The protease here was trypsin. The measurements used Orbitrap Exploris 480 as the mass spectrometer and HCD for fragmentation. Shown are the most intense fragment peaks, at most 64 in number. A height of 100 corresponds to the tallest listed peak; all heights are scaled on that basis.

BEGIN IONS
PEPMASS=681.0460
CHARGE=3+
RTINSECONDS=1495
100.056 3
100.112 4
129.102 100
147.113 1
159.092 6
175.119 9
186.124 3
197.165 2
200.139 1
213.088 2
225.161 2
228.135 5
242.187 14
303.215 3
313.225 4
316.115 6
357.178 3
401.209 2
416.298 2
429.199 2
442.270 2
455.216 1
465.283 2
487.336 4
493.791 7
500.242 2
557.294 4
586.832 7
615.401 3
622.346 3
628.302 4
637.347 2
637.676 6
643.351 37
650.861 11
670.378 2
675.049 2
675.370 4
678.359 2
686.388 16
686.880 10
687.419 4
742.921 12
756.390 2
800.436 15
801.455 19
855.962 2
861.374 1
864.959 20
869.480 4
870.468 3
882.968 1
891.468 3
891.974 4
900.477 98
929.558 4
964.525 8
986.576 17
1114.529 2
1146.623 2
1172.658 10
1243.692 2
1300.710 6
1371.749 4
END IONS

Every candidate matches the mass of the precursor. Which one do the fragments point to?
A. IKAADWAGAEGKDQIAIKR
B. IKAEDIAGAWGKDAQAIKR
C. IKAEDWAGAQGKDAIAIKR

Answer: B
Matched b and y ions per candidate: 10 for A, 29 for B and 13 for C.

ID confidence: 99%
What each peak is: y17^2 (900.477) | y18^3 (643.351) | y16^2 (864.959) | y7 (801.455) | y9 (986.576) | y15^2 (800.436) | b2 (242.187) | y14^2 (742.921) | y12^2 (650.861) | y10 (1172.658) | y1 (175.119) | y18^2 (964.525) | y9^2 (493.791) | y10^2 (586.832) | y12 (1300.710) | int(AED) (316.115) | Imm-W (159.092) | b3 (313.225) | b5 (557.294) | y17-H2O^2 isotope (891.974) | y8 (929.558) | y13 (1371.749) | b9 (869.480) | y4 (487.336) | p-NH3^3 (675.370) | int(DIAG) (357.178) | y5 (615.401) | y2 (303.215) | y11^2 (622.346) | y17-H2O^2 (891.468) | int(GK) (186.124) | int(AEDI) (429.199) | y8^2 (465.283) | y11 (1243.692) | p-H2O^3 (675.049) | b6 (670.378) | y3 (416.298) | b2-NH3 (225.161) | b4 (442.270) | b13^2 (678.359) | y3-NH3^2 (200.139)